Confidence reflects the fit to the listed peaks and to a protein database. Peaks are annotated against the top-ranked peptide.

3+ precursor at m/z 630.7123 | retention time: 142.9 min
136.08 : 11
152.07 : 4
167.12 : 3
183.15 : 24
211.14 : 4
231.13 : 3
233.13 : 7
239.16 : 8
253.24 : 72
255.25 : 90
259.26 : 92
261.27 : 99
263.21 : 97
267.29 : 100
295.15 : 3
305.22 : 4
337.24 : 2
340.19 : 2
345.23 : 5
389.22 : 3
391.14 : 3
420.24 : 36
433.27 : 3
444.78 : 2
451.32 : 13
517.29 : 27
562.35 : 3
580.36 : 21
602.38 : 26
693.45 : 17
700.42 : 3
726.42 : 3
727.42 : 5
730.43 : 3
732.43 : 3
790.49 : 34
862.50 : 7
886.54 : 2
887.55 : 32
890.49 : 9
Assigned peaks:
451.32 y1
580.36 y2
693.45 y3
790.49 y4
887.55 y5
420.24 b1
517.29 b2
890.49 b5
562.35 y2-H2O
602.38 a3
862.50 a5
340.19 internal PLE
136.08 imm(Y)
Proposed peptides:
1. [+304.2071]-DPIPYLPPLEK[+304.2071] | 99%
Modifications: a TMTpro tag on the N-terminus and a TMTpro tag on K11 | Monoisotopic mass: 1889.1159 Da | Precursor mass error: -0.5 ppm | Share of listed intensity explained: 27% | Bonds covered: 8 of 10 | Measured neutral mass: 1889.115 Da

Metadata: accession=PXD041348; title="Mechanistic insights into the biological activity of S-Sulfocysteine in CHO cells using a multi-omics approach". Organism(s): Cricetulus griseus. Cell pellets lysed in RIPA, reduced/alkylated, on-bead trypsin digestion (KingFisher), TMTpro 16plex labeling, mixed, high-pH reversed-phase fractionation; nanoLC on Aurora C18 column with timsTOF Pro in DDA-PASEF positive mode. Sample details: run type: fraction series; strain: CHO-K1 GS; material: cells; extract: tryptic peptides, high pH reversed-phase fraction; fraction: fraction 3. Cleavage enzyme: trypsin. Mass spectrometer used: timsTOF Pro.